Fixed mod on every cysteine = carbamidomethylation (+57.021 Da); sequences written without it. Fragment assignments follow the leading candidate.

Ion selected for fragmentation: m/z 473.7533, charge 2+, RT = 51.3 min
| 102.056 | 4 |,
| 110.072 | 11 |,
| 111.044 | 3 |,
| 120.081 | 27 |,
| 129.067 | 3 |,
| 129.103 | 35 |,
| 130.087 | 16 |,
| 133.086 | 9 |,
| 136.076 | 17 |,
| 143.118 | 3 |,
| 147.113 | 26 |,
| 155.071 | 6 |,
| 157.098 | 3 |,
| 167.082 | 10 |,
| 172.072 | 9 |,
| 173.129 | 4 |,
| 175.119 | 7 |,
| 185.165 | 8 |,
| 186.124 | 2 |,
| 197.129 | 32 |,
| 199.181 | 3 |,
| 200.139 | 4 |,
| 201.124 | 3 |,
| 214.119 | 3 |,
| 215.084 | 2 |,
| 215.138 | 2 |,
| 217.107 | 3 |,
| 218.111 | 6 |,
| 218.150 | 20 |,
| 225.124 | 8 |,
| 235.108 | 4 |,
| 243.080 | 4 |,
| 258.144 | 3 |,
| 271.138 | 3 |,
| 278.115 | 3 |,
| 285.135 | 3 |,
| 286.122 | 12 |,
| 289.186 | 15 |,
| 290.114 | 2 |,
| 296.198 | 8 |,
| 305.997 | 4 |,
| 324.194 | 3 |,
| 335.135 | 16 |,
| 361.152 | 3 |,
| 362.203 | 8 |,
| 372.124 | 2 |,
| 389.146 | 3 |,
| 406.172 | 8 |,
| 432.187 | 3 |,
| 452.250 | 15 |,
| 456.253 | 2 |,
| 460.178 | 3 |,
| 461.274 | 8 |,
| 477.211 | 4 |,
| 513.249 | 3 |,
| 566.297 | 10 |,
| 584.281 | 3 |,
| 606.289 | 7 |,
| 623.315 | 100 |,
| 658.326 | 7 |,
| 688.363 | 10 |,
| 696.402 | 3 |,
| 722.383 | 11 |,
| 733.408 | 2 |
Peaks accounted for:
y1 +K	147.113
y2 +A	218.150
y3 +A	289.186
y4 +Y	452.250
y5 +N	566.297
y6 +G	623.315
y7 +V	722.383
b2 +(-17.03)-QL	225.124
b3 +V	324.194
b6 +GNY	658.326
y1-H2O	129.103
y1-NH3	130.087
y2-H2O	200.139
y2-NH3	201.124
y4-NH3(2+)	218.111
y6-NH3	606.289
a2	197.129
a3	296.198
internal VG	157.098
internal GN	172.072
internal YA	235.108
internal VGN	271.138
internal NY	278.115
internal GNY	335.135
internal GNYA	406.172
imm(Y)	136.076
Putative peptide: (-17.03)-QLVGNYAAK (very high, 99%)
PTMs: cyclisation to pyroglutamate on the N-terminus
Chemical formula: C43H67N11O13
Intensity explained: 67%
Bonds covered: 7 of 8
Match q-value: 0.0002
Measured neutral mass: 945.492 Da
Order taken from the database: Q1-L2

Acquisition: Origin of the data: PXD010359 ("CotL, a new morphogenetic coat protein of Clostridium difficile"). The sample was sourced from Clostridioides difficile 630. Recorded for this sample: strain: 630; material: spores; extract: total spore proteins, urea 8 M. Enzyme: trypsin. MS2 spectra: HCD, acquired on Q Exactive HF.